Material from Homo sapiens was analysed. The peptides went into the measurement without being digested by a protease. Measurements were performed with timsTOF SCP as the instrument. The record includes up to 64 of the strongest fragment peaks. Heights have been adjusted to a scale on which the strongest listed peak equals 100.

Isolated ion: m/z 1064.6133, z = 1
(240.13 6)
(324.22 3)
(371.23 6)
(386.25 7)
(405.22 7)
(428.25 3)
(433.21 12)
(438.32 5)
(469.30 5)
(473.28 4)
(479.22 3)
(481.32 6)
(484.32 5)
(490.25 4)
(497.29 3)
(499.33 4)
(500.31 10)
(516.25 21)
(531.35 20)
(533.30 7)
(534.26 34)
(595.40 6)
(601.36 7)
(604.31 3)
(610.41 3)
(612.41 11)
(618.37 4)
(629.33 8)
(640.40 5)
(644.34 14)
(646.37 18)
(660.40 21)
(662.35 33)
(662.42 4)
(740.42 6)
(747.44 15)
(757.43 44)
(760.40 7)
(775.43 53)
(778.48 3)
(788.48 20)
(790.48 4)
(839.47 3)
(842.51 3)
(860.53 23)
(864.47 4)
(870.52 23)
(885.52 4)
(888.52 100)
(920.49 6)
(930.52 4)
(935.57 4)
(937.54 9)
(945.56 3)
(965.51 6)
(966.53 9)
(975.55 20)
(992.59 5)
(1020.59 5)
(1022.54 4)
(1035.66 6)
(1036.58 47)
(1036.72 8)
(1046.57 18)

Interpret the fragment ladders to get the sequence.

The precursor, m/z 1064.6133 with charge state 1+, has neutral mass 1063.606 Da.

y-ion series, C-terminus onward, starting at 19.018 (water plus a proton):
y? 531.35: +512.33 = a stretch that the mass alone does not identify
y? 660.40: +129.05 = E
y? 788.48: +128.08 = K
Mass difference, last y ion to MH+: 276.13 = possibly L/I + Y

b fragments, read from the N-terminus, starting with one proton (1.007):
b? 405.22: +404.21 = a stretch that the mass alone does not identify
b? 534.26: +129.04 = E
b? 662.35: +128.09 = K
b? 775.43: +113.08 = L/I
b? 888.52: +113.09 = L/I
b? 975.55: +87.03 = S
Interval from the last b ion to the full peptide (MH+ less H2O): 71.05 = A

Sequence with mass gaps: [276.13]KEKLLSA. Leu and Ile weigh the same, so both are written L.

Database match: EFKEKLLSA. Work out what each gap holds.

276.13: EF, 276.111 by calculation
Peptide mass: 1063.591 Da (calculated).

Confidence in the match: firm
Annotation: 531.35 y5, 660.40 y6, 788.48 y7, 935.57 y8, 405.22 b3, 534.26 b4, 662.35 b5, 775.43 b6, 888.52 b7, 975.55 b8, 516.25 b4-H2O, 644.34 b5-H2O, 757.43 b6-H2O, 870.52 b7-H2O, 747.44 a6, 860.53 a7, 1046.57 p-H2O, 371.23 int EKL, 386.25 int KEK, 484.32 int EKLL, 499.33 int KEKL